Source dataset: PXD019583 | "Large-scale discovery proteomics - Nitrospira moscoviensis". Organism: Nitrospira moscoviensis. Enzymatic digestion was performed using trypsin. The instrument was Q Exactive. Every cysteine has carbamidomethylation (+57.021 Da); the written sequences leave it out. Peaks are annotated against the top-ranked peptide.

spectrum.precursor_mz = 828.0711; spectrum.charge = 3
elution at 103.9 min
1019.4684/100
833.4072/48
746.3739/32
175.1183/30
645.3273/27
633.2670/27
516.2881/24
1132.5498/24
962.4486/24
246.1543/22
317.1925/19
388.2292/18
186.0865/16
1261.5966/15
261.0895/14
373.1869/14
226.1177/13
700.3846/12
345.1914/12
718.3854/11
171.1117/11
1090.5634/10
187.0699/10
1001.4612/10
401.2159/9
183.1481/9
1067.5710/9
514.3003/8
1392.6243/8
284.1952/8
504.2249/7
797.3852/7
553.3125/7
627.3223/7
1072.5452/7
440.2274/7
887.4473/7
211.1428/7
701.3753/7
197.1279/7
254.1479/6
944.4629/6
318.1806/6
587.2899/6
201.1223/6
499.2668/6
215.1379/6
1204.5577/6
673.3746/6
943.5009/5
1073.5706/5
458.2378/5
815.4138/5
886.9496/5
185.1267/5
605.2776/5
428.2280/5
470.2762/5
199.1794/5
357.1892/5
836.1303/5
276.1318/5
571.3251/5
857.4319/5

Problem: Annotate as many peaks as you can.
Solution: b2 = 171.1117, y1 = 175.1183, internal GE = 187.0699, internal PAG = 226.1177, y2 = 246.1543, internal ME = 261.0895, internal AGF = 276.1318, b3 = 284.1952, y3 = 317.1925, internal GLW = 357.1892, internal FPAG = 373.1869, y4 = 388.2292, internal LWT = 401.2159, internal GLWT = 458.2378, b4 = 470.2762, y5-NH3 = 499.2668, internal PAGFM = 504.2249, y5 = 516.2881, b5-H2O = 553.3125, b5 = 571.3251, y6-H2O = 627.3223, internal PAGFME = 633.2670, y6 = 645.3273, b6-H2O = 700.3846, b6 = 718.3854, y7 = 746.3739, y8 = 833.4072, b9 = 943.5009, y9 = 962.4486, y10-H2O = 1001.4612, y10 = 1019.4684, b10-H2O = 1072.5452, b10 = 1090.5634, y11 = 1132.5498, y12 = 1261.5966, y13 = 1392.6243

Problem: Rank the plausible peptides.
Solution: LGLWTFPAGFMEIGESTEQAAAR
Reliability: confident, 99%
Runners-up: none

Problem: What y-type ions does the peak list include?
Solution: y1, y2, y3, y4, y5, y6, y7, y8, y9, y10, y11, y12 and y13.